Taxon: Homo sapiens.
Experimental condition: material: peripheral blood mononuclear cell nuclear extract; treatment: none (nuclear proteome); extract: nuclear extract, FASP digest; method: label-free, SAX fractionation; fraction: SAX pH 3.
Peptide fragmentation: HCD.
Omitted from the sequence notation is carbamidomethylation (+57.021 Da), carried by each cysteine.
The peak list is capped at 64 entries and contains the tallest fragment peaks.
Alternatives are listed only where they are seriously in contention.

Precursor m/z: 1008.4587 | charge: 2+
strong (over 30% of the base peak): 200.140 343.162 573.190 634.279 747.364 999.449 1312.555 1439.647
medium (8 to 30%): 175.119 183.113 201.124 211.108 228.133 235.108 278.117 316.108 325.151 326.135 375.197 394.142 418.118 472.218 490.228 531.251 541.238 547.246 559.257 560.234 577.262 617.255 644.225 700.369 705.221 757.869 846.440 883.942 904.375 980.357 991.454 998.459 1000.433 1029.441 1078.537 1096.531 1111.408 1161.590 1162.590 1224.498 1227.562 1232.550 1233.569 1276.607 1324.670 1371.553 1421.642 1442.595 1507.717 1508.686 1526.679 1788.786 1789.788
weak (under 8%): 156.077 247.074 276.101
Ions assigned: 183.11: int. IS-H2O; 200.14: a2; 201.12: int. IS; 211.11: b2-NH3; 228.13: b2; 235.11: int. FS; 247.07: int. DM; 325.15: b3-H2O; 326.14: b3-NH3; 343.16: b3; 375.20: y4; 472.22: b4-H2O; 490.23: b4; 547.25: y6; 559.26: b5-H2O; 560.23: b5-NH3; 577.26: b5; 617.26: y7-NH3; 634.28: y7; 747.36: y8; 846.44: y9; 999.45: precursor-H2O++; 1096.53: y11; 1227.56: y12; 1421.64: y14-H2O; 1439.65: y14; 1508.69: b14-H2O; 1526.68: b14; 1788.79: y17; 1789.79: y17 isotope
Leading candidate: QVDFSPDMSYVISGDGNGK 0.99
Modified residues: none
Elemental formula: C86H130N22O32S
Calculated mass: 2014.8942 Da
Precursor error: +4.3 ppm
Bonds covered: 12 of 18
Source protein: Pre-mRNA-processing factor 17 (CDC40, O60508)
Protein positions: 513-531
Measured neutral mass: 2014.903 Da